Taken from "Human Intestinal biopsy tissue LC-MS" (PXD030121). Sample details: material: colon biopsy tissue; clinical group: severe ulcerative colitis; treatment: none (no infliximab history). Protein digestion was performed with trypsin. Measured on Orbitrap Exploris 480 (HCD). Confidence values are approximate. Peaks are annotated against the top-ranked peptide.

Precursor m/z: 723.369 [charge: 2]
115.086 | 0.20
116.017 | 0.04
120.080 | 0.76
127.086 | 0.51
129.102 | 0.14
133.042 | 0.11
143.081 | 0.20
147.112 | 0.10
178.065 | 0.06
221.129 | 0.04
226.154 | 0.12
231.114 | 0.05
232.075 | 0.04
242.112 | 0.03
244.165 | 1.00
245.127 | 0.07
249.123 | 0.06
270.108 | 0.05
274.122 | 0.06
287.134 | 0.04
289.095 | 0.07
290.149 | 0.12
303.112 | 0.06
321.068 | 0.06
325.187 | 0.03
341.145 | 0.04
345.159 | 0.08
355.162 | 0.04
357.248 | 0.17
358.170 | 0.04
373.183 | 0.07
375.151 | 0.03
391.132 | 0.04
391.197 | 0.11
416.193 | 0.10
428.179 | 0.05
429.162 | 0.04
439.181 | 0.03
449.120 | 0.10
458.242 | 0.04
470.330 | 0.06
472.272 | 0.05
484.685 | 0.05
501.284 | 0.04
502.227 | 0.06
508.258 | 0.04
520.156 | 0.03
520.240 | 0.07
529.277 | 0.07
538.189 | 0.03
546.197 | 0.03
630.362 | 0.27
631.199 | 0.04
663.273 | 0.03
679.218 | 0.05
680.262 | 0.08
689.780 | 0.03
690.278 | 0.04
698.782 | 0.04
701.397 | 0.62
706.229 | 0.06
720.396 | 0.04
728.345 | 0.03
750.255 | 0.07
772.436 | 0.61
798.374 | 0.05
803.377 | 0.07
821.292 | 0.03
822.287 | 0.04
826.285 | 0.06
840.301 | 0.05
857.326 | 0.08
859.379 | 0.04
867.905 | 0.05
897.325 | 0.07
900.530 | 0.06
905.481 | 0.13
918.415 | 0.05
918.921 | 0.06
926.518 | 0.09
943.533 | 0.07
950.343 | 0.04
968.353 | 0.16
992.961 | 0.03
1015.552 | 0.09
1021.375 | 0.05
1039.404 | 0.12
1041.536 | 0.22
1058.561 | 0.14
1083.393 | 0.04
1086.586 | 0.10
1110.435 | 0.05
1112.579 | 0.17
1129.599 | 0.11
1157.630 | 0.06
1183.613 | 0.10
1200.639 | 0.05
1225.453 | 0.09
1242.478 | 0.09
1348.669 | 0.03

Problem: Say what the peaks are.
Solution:
129.102  y1-H2O
133.042  a1
147.112  y1
226.154  y2-H2O
244.165  y2
289.095  b2
303.112  int(AAC[Carbamidomethyl])
345.159  int(AC[Carbamidomethyl]L)
357.248  y3
416.193  int(AAC[Carbamidomethyl]L)
458.242  int(AC[Carbamidomethyl]LL)
470.330  y4
546.197  b5
630.362  y5
701.397  y6
772.436  y7
900.530  y8
1015.552  y9
1086.586  y10
1157.630  y11

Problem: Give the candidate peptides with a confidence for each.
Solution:
1. C[Carbamidomethyl]QAADKAAC[Carbamidomethyl]LLPK (prob. 0.90)

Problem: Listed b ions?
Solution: b2 and b5.

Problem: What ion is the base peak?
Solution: The signal at m/z 244.165 corresponds to y2, namely the last 2 residues (PK), charge 1+.

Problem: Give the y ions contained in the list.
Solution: y1, y2, y3, y4, y5, y6, y7, y8, y9, y10 and y11.

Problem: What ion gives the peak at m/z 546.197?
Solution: Ion b5 is the peak at m/z 546.197: the first 5 residues (CQAAD), charge 1+.